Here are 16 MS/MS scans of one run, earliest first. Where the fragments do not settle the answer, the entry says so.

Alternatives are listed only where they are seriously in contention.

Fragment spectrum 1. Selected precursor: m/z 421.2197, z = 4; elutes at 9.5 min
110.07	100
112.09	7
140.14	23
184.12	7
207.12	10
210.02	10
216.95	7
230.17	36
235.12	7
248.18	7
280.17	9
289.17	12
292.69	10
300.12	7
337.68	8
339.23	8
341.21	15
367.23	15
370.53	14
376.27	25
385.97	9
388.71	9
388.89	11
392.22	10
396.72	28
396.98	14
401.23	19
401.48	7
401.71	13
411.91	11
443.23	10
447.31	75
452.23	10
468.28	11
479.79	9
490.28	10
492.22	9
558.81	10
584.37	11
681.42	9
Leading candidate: (tmt)-HTHS(ph)QTPHAK(tmt)
Chance of being right: 98%
Competing matches: none found
Theoretical neutral mass: 1680.8503 Da; Bonds covered: 6 of 9; Protein: Glucagon receptor isoform X1 (gcgrb, A0AC58G0B9); Protein positions: 419-428; Taxon: Danio rerio; Residues the ladder does not order: H3-T6
Peak assignments: imm(H) 110.07 | b1 2+ 184.12 | PH-CO internal 207.12 | intact tag 230.17 | PH internal 235.12 | y3 2+ 292.69 | b4-H3PO4 2+ 337.68 | a1 339.23 | y4 2+ 341.21 | b1 367.23 | y1 376.27 | prec-H3PO4 4+ 396.72 | prec-H3PO4 4+ M+1 396.98 | b5-H3PO4 2+ 401.71 | y2 447.31 | b6-H3PO4 2+ 452.23 | b2 468.28 | y7-H3PO4 2+ 490.28 | b6-H2O 2+ 492.22 | y8-H3PO4 2+ 558.81 | y3 584.37 | y4 681.42

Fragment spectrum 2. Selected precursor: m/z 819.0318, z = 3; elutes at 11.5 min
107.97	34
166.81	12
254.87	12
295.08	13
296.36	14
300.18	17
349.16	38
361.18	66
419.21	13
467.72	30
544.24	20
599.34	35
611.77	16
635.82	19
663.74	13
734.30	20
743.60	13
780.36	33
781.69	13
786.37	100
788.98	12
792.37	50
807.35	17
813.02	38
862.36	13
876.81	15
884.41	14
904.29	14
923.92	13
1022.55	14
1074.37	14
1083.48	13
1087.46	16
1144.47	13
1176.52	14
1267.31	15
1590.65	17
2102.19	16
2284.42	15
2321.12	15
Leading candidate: (tmt)-GSRS(ph)PASGSGSAGPQQGSGGDGER
Chance of being right: 80%
Competing matches: (tmt)-GS(ph)RSPASGSGSAGPQQGSGGDGER - 10%
Protein: Acyl-CoA-binding domain-containing protein 5A (acbd5a, Q502L1); Protein positions: 375-398; Taxon: Danio rerio
Peak assignments, taking the likeliest candidate: b4-H3PO4 2+ 300.18 | b4 2+ 349.16 | y3 361.18 | b7-H2O 2+ 467.72 | y11 2+ 544.24 | b4-H3PO4 599.34 | b11-H2O 2+ 611.77 | b13-H3PO4 2+ 635.82 | y8 734.30 | prec-H3PO4 3+ 786.37 | prec-H2O 3+ 813.02 | y9 862.36 | b18-H3PO4 2+ 884.41 | y11 1087.46 | y18 1590.65

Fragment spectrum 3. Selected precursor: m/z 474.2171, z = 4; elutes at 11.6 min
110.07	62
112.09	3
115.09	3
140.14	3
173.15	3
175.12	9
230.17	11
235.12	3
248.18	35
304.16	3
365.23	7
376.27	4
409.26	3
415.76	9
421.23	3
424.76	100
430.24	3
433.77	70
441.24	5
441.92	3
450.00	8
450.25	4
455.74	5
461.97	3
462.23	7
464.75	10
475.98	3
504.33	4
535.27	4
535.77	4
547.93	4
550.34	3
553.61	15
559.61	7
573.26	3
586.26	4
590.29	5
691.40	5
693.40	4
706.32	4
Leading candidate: (tmt)-HPSWRS(ph)EDQGTER
Chance of being right: 55%
Competing matches: (tmt)-HPS(ph)WRSEDQGTER - 35%
Protein: Eukaryotic translation initiation factor 4B (eif4ba, A0A0R4IMF6); Protein positions: 401-413; Taxon: Danio rerio
Peak assignments, taking the likeliest candidate: imm(H) 110.07 | imm(R-NH3) 112.09 | y1 175.12 | intact tag 230.17 | y2 304.16 | y4 462.23 | y5-NH3 573.26 | b7-H2O 2+ 586.26 | y5 590.29

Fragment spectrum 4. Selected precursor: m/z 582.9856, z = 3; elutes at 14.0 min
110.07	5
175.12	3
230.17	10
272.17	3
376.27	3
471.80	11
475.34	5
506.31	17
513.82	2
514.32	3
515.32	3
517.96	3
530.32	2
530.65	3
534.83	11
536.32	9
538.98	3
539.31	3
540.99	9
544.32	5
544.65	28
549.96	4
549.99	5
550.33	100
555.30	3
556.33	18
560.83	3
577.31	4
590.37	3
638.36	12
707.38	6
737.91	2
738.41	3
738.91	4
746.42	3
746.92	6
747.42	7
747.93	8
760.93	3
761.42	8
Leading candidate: (tmt)-HRDS(ph)PVRDVK(tmt)
Chance of being right: 99%
Competing matches: none found
Theoretical neutral mass: 1745.9344 Da; Bonds covered: 5 of 9; Protein: Smad nuclear-interacting protein (snip1, Q4V8W8); Protein positions: 7-16; Taxon: Danio rerio; Residues the ladder does not order: H1-D3, P5-R7
Peak assignments: imm(H) 110.07 | intact tag 230.17 | y1 376.27 | y6 2+ 471.80 | y2 475.34 | prec-H3PO4 3+ 550.33 | y7 2+ 555.30 | prec-NH3 3+ 577.31 | y3 590.37 | b3 638.36 | b4-H3PO4 707.38

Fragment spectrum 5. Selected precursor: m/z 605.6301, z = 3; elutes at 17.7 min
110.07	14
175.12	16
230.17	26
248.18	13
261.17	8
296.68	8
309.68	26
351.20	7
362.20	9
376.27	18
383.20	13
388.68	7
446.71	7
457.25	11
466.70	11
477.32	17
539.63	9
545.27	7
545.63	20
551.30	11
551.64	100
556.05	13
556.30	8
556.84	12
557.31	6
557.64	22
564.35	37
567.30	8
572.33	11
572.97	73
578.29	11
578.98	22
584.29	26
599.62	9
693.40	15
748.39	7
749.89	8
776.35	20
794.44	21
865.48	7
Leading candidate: (tmt)-RYS(ph)M(ox)SATESTK(tmt)
Chance of being right: 98%
Competing matches: none found
Theoretical neutral mass: 1813.8687 Da; Bonds covered: 6 of 10; Protein: Thymopoietin a (tmpoa, Q5RGX4); Protein positions: 348-358; Taxon: Danio rerio; Residues the ladder does not order: R1-S5
Peak assignments: intact tag 230.17 | b3-H3PO4 2+ 309.68 | y1 376.27 | b4-H3PO4 2+ 383.20 | b5-H2O 2+ 466.70 | y2 477.32 | y3 564.35 | prec-H3PO4 3+ 572.97 | prec-CH4SO 3+ 584.29 | prec-H2O 3+ 599.62 | y4 693.40 | y5 794.44 | y6 865.48

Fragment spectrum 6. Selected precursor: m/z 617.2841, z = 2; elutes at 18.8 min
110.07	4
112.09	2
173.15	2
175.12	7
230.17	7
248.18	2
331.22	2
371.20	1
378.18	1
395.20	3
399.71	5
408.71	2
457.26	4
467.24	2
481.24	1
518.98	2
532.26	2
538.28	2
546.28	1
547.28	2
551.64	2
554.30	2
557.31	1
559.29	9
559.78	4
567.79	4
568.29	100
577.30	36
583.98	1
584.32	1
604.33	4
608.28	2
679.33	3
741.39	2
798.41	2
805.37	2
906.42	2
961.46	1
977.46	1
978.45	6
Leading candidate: (tmt)-TGS(ph)FHGYR
Chance of being right: 98%
Competing matches: none found
Theoretical neutral mass: 1232.5542 Da; Bonds covered: 5 of 7; Protein: Si:dkeyp-23e4.3 (si:dkeyp-23e4.3, F1Q7X0); Protein positions: 405-412; Taxon: Danio rerio; Residues the ladder does not order: G2-S3, G6-Y7
Peak assignments: imm(H) 110.07 | imm(R-NH3) 112.09 | y1 175.12 | intact tag 230.17 | b1 331.22 | b5-H3PO4 2+ 371.20 | y3-NH3 378.18 | y3 395.20 | b6-H3PO4 2+ 399.71 | b3-H3PO4 457.26 | b7-H3PO4 2+ 481.24 | y4 532.26 | prec-H3PO4 2+ 568.29 | b4-H3PO4 604.33 | prec-H2O 2+ 608.28 | y5 679.33 | b5-H3PO4 741.39 | b6-H3PO4 798.41 | y7-H3PO4 805.37

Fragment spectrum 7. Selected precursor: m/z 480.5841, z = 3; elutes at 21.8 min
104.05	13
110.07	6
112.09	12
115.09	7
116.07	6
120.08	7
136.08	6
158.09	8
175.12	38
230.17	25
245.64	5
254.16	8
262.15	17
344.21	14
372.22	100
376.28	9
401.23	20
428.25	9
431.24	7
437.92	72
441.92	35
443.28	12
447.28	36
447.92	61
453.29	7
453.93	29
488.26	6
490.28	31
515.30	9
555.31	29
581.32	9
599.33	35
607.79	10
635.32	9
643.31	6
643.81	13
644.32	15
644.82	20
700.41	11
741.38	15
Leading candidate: (tmt)-NVSS(ph)PRPFAR
Chance of being right: 95%
Competing matches: none found
Theoretical neutral mass: 1438.7285 Da; Bonds covered: 5 of 9; Protein: Bis(5'-adenosyl)-triphosphatase enpp4 (enpp4, Q566N0); Protein positions: 436-445; Taxon: Danio rerio; Residues the ladder does not order: S3-S4, P5-R6, P7-A9
Peak assignments: imm(R-NH3) 112.09 | imm(F) 120.08 | y1-NH3 158.09 | y1 175.12 | intact tag 230.17 | y4 2+ 245.64 | b1 344.21 | y6 2+ 372.22 | b2 443.28 | prec-H3PO4 3+ 447.92 | y4 490.28 | b4-H3PO4 599.33

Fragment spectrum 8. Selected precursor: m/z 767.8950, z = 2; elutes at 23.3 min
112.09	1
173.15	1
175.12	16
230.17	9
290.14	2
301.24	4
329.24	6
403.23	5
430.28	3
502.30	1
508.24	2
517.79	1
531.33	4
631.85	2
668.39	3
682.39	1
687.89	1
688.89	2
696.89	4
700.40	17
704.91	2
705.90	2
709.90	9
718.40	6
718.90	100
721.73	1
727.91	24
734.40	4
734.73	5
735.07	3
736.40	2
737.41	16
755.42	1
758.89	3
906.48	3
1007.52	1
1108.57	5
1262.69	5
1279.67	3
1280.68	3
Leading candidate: (tmt)-VTTHS(ph)PTVLDR
Chance of being right: 98%
Competing matches: none found
Theoretical neutral mass: 1533.7755 Da; Bonds covered: 9 of 10; Protein: Nuclear receptor corepressor 1 isoform X1 (ncor1, A0A8M3B2M9); Protein positions: 995-1005; Taxon: Danio rerio; Residues the ladder does not order: P6-T7
Peak assignments: imm(R-NH3) 112.09 | y1 175.12 | intact tag 230.17 | y2 290.14 | a1 301.24 | b1 329.24 | y3 403.23 | b2 430.28 | y4 502.30 | b7-H2O 2+ 508.24 | b8-H3PO4 2+ 517.79 | b3 531.33 | b10-H3PO4 2+ 631.85 | b4 668.39 | y6-H2O 682.39 | y6 700.40 | prec-H3PO4 2+ 718.90 | b5-H3PO4 737.41 | prec-H2O 2+ 758.89 | y8-H3PO4 906.48 | y9-H3PO4 1007.52 | y10-H3PO4 1108.57 | b10-H3PO4 1262.69

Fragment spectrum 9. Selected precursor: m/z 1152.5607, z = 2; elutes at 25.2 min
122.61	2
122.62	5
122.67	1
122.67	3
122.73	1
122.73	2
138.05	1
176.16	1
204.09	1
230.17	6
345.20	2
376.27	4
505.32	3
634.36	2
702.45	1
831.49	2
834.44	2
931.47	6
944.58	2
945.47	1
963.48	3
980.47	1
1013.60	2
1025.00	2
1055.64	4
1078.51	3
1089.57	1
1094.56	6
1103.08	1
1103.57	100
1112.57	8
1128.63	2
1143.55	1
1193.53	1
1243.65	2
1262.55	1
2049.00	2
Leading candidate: (tmt)-DK(tmt)EIS(ph)DDEAEEEK(tmt)
Chance of being right: 99%
Competing matches: none found
Theoretical neutral mass: 2303.1026 Da; Bonds covered: 11 of 12; Protein: Heat shock protein HSP 90-beta (hsp90ab1, O57521); Protein positions: 221-233; Taxon: Danio rerio; Residues the ladder does not order: A9-E10
Peak assignments: intact tag 230.17 | b1 345.20 | y1 376.27 | y2 505.32 | y3 634.36 | b2 702.45 | b3 831.49 | y5 834.44 | y12-H3PO4 2+ 931.47 | b4 944.58 | y6-H2O 945.47 | y6 963.48 | y12 2+ 980.47 | b5-H3PO4 1013.60 | y7 1078.51 | prec-H3PO4 2+ 1103.57 | b6-H3PO4 1128.63 | prec-H2O 2+ 1143.55 | y8 1193.53 | b7-H3PO4 1243.65 | y9-H3PO4 1262.55

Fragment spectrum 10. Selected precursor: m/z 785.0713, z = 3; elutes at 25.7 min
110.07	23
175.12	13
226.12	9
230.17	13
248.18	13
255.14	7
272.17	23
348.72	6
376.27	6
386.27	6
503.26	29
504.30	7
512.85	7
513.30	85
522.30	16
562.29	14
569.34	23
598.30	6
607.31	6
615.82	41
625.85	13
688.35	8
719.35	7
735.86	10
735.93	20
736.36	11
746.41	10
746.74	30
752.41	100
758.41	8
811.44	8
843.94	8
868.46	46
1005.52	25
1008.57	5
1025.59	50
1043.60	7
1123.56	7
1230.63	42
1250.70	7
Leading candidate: (tmt)-RQLS(ph)LTDPQHGNQPTVPR
Chance of being right: 98%
Competing matches: none found
Theoretical neutral mass: 2352.1902 Da; Bonds covered: 8 of 17; Protein: DAB2 interacting protein b isoform X1 (dab2ipb, A5PF31); Protein positions: 891-908; Taxon: Danio rerio; Residues the ladder does not order: Q2-D7, P8-Q9, N12-Q13, P14-V16
Peak assignments: imm(H) 110.07 | y1 175.12 | PQ internal 226.12 | intact tag 230.17 | y2-NH3 255.14 | y2 272.17 | b4-H3PO4 2+ 348.72 | b1 386.27 | y9 2+ 503.26 | b7-H3PO4 2+ 513.30 | b7 2+ 562.29 | y5 569.34 | y11-NH3 2+ 607.31 | y11 2+ 615.82 | b9-H3PO4 2+ 625.85 | prec-H3PO4 3+ 752.41 | y7 811.44 | b13-H3PO4 2+ 843.94 | y8 868.46 | y9 1005.52 | b7-H3PO4 1025.59 | b7 1123.56 | y11 1230.63 | b9-H3PO4 1250.70

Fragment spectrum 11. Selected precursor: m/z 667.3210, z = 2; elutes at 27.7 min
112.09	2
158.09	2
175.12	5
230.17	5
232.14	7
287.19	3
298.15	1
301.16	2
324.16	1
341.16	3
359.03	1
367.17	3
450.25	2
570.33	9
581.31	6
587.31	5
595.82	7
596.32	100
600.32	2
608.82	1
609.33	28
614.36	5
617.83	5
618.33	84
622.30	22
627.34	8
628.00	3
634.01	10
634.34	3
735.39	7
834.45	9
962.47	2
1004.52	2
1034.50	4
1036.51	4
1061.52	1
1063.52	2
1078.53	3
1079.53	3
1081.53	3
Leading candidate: (tmt)-GYGDLVTS(ph)GR
Chance of being right: 90%
Competing matches: (tmt)-GYGDLVT(ph)SGR - 5%
Theoretical neutral mass: 1332.6278 Da; Bonds covered: 7 of 9; Protein: Phospholipid-transporting ATPase (atp8b5b, A0A0G2LAJ5); Protein positions: 1142-1151; Taxon: Danio rerio; Residues the ladder does not order: G3-D4, T7-S8
Peak assignments, taking the likeliest candidate: imm(R-NH3) 112.09 | y1-NH3 158.09 | y1 175.12 | intact tag 230.17 | y2 232.14 | b1 287.19 | y3-H3PO4 301.16 | b2 450.25 | y6-H3PO4 614.36 | prec-H3PO4 2+ 618.33 | b4 622.30 | b5 735.39 | b6 834.45 | b8-H3PO4 1004.52

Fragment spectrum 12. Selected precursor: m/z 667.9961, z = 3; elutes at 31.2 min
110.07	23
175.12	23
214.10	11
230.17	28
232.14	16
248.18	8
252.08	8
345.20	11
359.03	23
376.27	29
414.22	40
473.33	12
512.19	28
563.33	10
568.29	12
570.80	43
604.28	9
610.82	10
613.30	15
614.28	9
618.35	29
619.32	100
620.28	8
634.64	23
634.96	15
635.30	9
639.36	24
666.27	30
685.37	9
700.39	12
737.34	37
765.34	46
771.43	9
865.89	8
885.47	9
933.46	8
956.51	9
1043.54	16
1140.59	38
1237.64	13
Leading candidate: (tmt)-DS(ph)PGVPPSANAHQLFR
Chance of being right: 99%
Competing matches: none found
Theoretical neutral mass: 2000.9672 Da; Bonds covered: 12 of 15; Protein: Ribosomal protein S6 kinase (rps6ka3a, A0A0R4ID09); Protein positions: 359-374; Taxon: Danio rerio; Residues the ladder does not order: P3-G4, Q13-F15
Peak assignments: imm(H) 110.07 | y1 175.12 | intact tag 230.17 | b1 345.20 | b2-H3PO4 414.22 | b2 512.19 | y4 563.33 | b4-H3PO4 568.29 | y10 2+ 570.80 | y11-NH3 2+ 610.82 | y11 2+ 619.32 | b4 666.27 | y5 700.39 | a5 737.34 | b5 765.34 | y6 771.43 | y7 885.47 | y8 956.51 | y9 1043.54 | y10 1140.59 | y11 1237.64

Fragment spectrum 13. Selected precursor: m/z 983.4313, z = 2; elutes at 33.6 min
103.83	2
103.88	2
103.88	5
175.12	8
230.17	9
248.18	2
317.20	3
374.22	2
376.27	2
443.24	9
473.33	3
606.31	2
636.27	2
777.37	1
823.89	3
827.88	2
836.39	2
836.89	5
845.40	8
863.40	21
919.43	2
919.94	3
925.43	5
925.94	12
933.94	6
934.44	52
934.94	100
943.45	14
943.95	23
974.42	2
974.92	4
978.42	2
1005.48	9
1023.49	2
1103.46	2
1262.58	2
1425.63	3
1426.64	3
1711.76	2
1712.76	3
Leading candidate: (tmt)-SGS(ph)YGNLDGGIGMGSER
Chance of being right: 99%
Competing matches: none found
Theoretical neutral mass: 1964.8502 Da; Bonds covered: 8 of 16; Protein: Cingulin (cgna, A0A8M3AI24); Protein positions: 141-157; Taxon: Danio rerio; Residues the ladder does not order: G5-L7, G9-I11, G12-E16
Peak assignments: y1 175.12 | intact tag 230.17 | b1 317.20 | b2 374.22 | b3-H3PO4 443.24 | b4-H3PO4 606.31 | y6 636.27 | b6-H3PO4 777.37 | y9-H2O 845.40 | y9 863.40 | prec-H3PO4 2+ 934.44 | prec-H3PO4 2+ M+1 934.94 | prec-H2O 2+ 974.42 | prec-NH3 2+ 974.92 | y10 978.42 | b8-H3PO4 1005.48 | b8 1103.46 | y13 1262.58 | y14 1425.63 | y14 M+1 1426.64

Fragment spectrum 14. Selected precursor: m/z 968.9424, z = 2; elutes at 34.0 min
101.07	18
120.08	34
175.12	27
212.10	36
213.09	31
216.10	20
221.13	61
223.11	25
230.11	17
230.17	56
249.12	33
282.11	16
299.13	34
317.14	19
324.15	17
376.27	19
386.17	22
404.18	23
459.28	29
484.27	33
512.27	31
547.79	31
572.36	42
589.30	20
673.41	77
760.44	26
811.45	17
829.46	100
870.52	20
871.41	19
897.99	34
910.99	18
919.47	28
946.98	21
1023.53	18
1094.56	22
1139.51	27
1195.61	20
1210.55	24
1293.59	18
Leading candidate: (tmt)-TQLTSS(ph)PDATSSQTFG
Chance of being right: 98%
Competing matches: none found
Theoretical neutral mass: 1935.8666 Da; Bonds covered: 8 of 15; Protein: Zinc finger protein 148 (znf148, A0MS83); Protein positions: 793-808; Taxon: Danio rerio; Residues the ladder does not order: T1-Q2, S6-D8, T10-Q13, F15-G16
Peak assignments: imm(Q) 101.07 | imm(F) 120.08 | y2 223.11 | intact tag 230.17 | SQT-H2O internal 299.13 | SQT internal 317.14 | y3 324.15 | TSSQ internal 404.18 | b2 459.28 | b3 572.36 | b4 673.41 | b5 760.44 | b6-H3PO4 829.46 | b8 1139.51 | b9 1210.55 | b10-H2O 1293.59

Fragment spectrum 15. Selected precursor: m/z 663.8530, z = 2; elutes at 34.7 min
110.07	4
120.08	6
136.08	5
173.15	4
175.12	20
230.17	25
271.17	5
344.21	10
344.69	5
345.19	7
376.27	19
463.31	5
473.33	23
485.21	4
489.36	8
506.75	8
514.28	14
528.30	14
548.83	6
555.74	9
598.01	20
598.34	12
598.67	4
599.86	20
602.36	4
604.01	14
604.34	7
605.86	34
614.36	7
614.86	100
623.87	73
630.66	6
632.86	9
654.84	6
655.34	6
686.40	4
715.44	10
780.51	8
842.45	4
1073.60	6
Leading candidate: (tmt)-NS(ph)TLSQVLR
Chance of being right: 55%
Competing matches: (tmt)-NST(ph)LSQVLR - 45%
Protein: Protein FAM114A2 (fam114a2, A0AC58IBG8); Protein positions: 221-229; Taxon: Danio rerio
Peak assignments, taking the likeliest candidate: y1 175.12 | intact tag 230.17 | y2-NH3 271.17 | b1 344.21 | b3-H3PO4 514.28 | y5 602.36 | prec-H3PO4 2+ 614.86 | prec-H2O 2+ 654.84 | prec-NH3 2+ 655.34 | y6 715.44 | b6-H3PO4 842.45

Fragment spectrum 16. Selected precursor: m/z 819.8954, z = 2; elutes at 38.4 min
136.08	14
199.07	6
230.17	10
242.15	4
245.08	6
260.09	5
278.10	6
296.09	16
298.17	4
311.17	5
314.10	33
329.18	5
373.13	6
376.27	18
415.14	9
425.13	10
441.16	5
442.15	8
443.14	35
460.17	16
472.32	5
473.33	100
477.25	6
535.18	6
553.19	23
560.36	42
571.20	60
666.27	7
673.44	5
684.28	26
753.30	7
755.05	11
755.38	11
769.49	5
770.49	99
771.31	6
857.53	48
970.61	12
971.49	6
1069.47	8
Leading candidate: (ac)-S(ph)SDEQLSPLSPK(tmt)
Chance of being right: 65%
Competing matches: (ac)-SS(ph)DEQLSPLSPK(tmt) - 35%
Protein: Oxysterol-binding protein-related protein 3a isoform X1 (osbpl3a, A0AC58HY28); Protein positions: 2-13; Taxon: Danio rerio
Peak assignments, taking the likeliest candidate: b2-H3PO4 199.07 | intact tag 230.17 | QL internal 242.15 | DE internal 245.08 | LSP internal 298.17 | QLS-H2O internal 311.17 | b3-H3PO4 314.10 | QLS internal 329.18 | DEQ internal 373.13 | y1 376.27 | b4-H3PO4 443.14 | SDEQ internal 460.17 | y2 473.33 | y3 560.36 | b5-H3PO4 571.20 | y4 673.44 | b6-H3PO4 684.28 | y5 770.49 | b7-H3PO4 771.31 | y6 857.53 | y7 970.61

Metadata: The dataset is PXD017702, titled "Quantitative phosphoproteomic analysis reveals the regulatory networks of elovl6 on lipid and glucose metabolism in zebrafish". This sample is of Danio rerio origin. Sample details: material: liver; extract: IMAC phosphopeptide enrichment; tmt mix: wild type and elovl6 knockout livers. The digesting enzyme was trypsin. Measured on Q Exactive Plus (HCD).